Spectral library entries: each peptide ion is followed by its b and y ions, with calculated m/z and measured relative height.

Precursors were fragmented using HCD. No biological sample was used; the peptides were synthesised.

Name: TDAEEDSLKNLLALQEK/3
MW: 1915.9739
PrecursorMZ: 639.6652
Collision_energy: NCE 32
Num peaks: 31
147.113 15 y1
217.082 99 b2
259.153 2 y4²⁺
276.155 21 y2
288.119 21 b3
404.214 20 y3
417.162 7 b4
517.298 30 y4
528.824 7 y9²⁺
585.366 4 y10²⁺
588.335 65 y5
608.788 2 b11²⁺
628.882 10 y11²⁺
686.396 20 y12²⁺
701.419 43 y6
748.263 3 b7
750.917 31 y13²⁺
814.503 16 y7
815.438 32 y14²⁺
850.957 100 y15²⁺
861.347 3 b8
908.470 34 y16²⁺
928.546 31 y8
989.442 3 b9
1056.641 16 y9
1103.485 7 b10
1169.725 2 y10
1216.569 4 b11
1256.757 5 y11
1371.784 3 y12
1500.827 2 y13

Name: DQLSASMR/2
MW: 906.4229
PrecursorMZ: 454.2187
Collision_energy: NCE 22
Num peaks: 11
175.119 2 y1
244.093 89 b2
306.159 3 y2
332.676 2 y6²⁺
357.177 16 b3
393.191 11 y3
396.705 1 y7²⁺
444.209 4 b4
464.229 20 y4
551.261 93 y5
664.345 100 y6

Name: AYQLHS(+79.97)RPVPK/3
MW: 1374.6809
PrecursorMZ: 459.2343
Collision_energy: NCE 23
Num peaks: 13
147.113 18 y1
235.108 52 b2
244.166 32 y2
363.166 35 b3
382.197 14 y6²⁺
440.287 18 y4
450.726 56 y7²⁺
468.708 12 b7²⁺
507.268 100 y8²⁺
566.769 54 b9²⁺
571.298 79 y9²⁺
615.295 15 b10²⁺
652.829 57 y10²⁺

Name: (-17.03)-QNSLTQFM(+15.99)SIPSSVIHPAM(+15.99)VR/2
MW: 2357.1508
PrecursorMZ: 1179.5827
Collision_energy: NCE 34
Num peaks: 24
175.119 13 y1
226.082 2 b2
274.187 4 y2
313.114 22 b3
421.223 3 y3
426.198 46 b4
492.260 2 y4
527.246 65 b5
589.313 58 y5
605.324 9 y11²⁺
655.305 19 b6
661.866 2 y12²⁺
726.372 28 y6
802.373 51 b7
839.456 11 y7
938.524 4 y8
949.408 5 b8
1025.556 4 y9
1112.588 4 y10
1209.641 100 y11
1322.725 7 y12
1409.757 9 y13
1556.792 2 y14
1703.861 4 y15

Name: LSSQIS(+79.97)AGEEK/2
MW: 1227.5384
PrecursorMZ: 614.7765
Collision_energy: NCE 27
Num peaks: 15
147.113 11 y1
201.123 71 b2
276.155 21 y2
416.214 30 b4
462.219 37 y4
471.202 11 y8²⁺
514.718 36 y9²⁺
529.298 10 b5
533.257 27 y5
558.234 7 y10²⁺
700.255 100 y6
813.339 35 y7
941.398 8 y8
1028.430 72 y9
1115.462 59 y10

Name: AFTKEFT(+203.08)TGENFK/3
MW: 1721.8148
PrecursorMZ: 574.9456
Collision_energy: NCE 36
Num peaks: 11
147.113 45 y1
219.113 100 b2
294.181 53 y2
320.160 25 b3
408.224 52 y3
448.255 8 b4
537.267 19 y4
577.298 47 b5
594.288 59 y5
695.336 74 y6
724.366 19 b6

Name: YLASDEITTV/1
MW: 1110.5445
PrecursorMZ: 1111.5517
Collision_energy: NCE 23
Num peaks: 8
348.192 4 b3
550.251 13 b5
679.293 60 b6
764.367 29 y7
792.377 100 b7
835.404 12 y8
893.425 46 b8
994.473 35 b9

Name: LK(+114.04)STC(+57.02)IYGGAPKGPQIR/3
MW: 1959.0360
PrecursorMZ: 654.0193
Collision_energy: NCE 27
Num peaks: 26
175.119 2 y1
356.229 10 b2
398.245 9 y7²⁺
433.764 2 y8²⁺
443.261 2 b3
462.275 2 y9²⁺
490.785 5 y10²⁺
513.314 1 y4
570.336 8 y5
572.317 10 y11²⁺
628.859 4 y12²⁺
698.431 2 y6
704.340 4 b5
708.874 8 y13²⁺
759.398 16 y14²⁺
795.484 17 y7
802.914 100 y15²⁺
817.424 5 b6
866.521 2 y8
923.542 4 y9
923.983 9 y16²⁺
980.564 11 y10
1094.530 1 b9
1143.627 9 y11
1165.567 2 b10
1256.711 2 y12